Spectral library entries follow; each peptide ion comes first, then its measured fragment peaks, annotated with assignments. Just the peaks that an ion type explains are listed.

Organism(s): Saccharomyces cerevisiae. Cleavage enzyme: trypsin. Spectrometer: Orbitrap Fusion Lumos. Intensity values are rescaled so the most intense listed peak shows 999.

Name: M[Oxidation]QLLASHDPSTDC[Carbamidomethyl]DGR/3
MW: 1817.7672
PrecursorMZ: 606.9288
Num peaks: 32
110.071 107 imm. H
175.119 69 y1
212.103 45 b2-CH4SO
225.098 63 SH internal
232.140 164 y2
253.093 70 HD internal
259.075 56 b2-NH3
276.101 190 b2
325.187 38 b3-CH4SO
340.125 78 SHD internal
389.185 176 b3
411.162 103 ASHD internal
448.203 37 b8-NH3^2
454.182 142 y8^2
456.715 41 b8^2
507.198 129 y4
580.223 57 y10^2
585.597 45 precursor-CH4SO^3
585.932 55 precursor-CH4SO^3+i
601.254 44 precursor-NH3^3
622.225 94 y5
623.741 66 y11^2
659.260 151 y12^2
715.802 226 y13^2
723.272 118 y6
772.345 264 y14^2
810.304 130 y7
827.860 55 y15-NH3^2
828.363 65 y15-NH3^2+i
907.358 999 y8
912.417 67 b8
1022.385 178 y9
How sure: confident

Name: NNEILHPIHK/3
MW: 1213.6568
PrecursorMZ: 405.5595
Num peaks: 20
110.071 547 imm. H
129.102 304 y1-H2O
130.086 182 y1-NH3
147.113 329 y1
212.067 115 b2-NH3
229.093 67 b2
247.658 127 y4^2
266.161 202 y2-H2O
284.172 302 y2
316.187 260 y5^2
348.203 197 LHP internal
364.232 98 ILH internal
372.729 392 y6^2
397.256 123 y3
429.271 132 y7^2
476.299 295 y4-H2O
484.787 117 y8-H2O^2
494.309 999 y4
631.368 172 y5
744.453 141 y6
How sure: confident

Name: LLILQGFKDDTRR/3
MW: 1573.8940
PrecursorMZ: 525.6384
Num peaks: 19
120.081 65 imm. F
175.119 128 y1
199.180 412 a2
216.637 89 y3^2
227.175 275 b2
340.259 49 b3
432.269 50 y3
450.249 44 y11^3
497.757 137 y8^2
547.295 57 y4
552.782 42 y9-H2O^2
553.275 111 y9-NH3^2
561.786 181 y9^2
609.817 45 y10-NH3^2
618.328 594 y10^2
665.866 64 y11-H2O^2
666.361 88 y11-NH3^2
674.870 999 y11^2
731.413 290 y12^2
How sure: confident

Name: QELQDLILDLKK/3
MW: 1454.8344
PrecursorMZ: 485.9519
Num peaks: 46
129.102 188 y1-H2O
147.113 52 y1
199.181 48 LI-CO internal
201.123 64 DL-CO internal
227.175 26 LI internal
229.118 56 DL internal
230.113 30 a2
240.098 27 b2-H2O
241.082 60 b2-NH3
242.150 62 LQ internal
242.186 77 LK internal
244.093 56 QD internal
258.108 54 b2
275.208 101 y2
308.705 86 y5^2
342.202 98 DLI internal
353.182 79 b3-H2O
354.166 44 b3-NH3
357.177 116 LQD internal
365.247 60 y6^2
371.192 69 b3
388.292 190 y3
455.287 27 DLIL internal
470.261 34 LQDL internal
479.303 53 y8^2
479.949 35 precursor-H2O^3
481.241 51 b4-H2O
482.220 27 b4-NH3
499.251 34 b4
503.319 338 y4
534.327 93 y9-H2O^2
534.821 168 y9-NH3^2
543.332 57 y9^2
596.268 437 b5-H2O
597.257 210 b5-NH3
598.393 33 y5-H2O
599.875 59 y10^2
614.279 260 b5
616.403 999 y5
699.369 34 a6
709.352 293 b6-H2O
727.362 111 b6
729.488 428 y6
822.437 63 b7-H2O
842.572 66 y7
957.599 121 y8
How sure: confident

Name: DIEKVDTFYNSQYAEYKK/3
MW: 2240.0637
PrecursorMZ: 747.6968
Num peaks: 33
120.081 320 imm. F
129.102 432 y1-H2O
130.086 89 y1-NH3
136.076 999 imm. Y
147.113 134 y1
201.123 682 a2
216.098 75 SQ internal
229.118 207 b2
275.208 119 y2
278.113 130 YN internal
292.166 148 YK internal
358.161 77 b3
364.149 130 DTF internal
438.271 239 y3
486.255 331 b4
567.314 218 y4
585.325 160 b5
638.351 400 y5
700.353 173 b6
783.388 167 b7-H2O
912.447 166 y7-NH3
929.473 216 y7
930.464 278 b8-H2O
948.467 483 b8
1006.985 115 y16^2
1016.506 472 y8
1093.519 85 b9-H2O
1111.528 131 b9
1112.533 187 y9-H2O
1113.524 202 y9-NH3
1130.549 426 y9
1276.585 81 y10-NH3
1293.614 141 y10
How sure: confident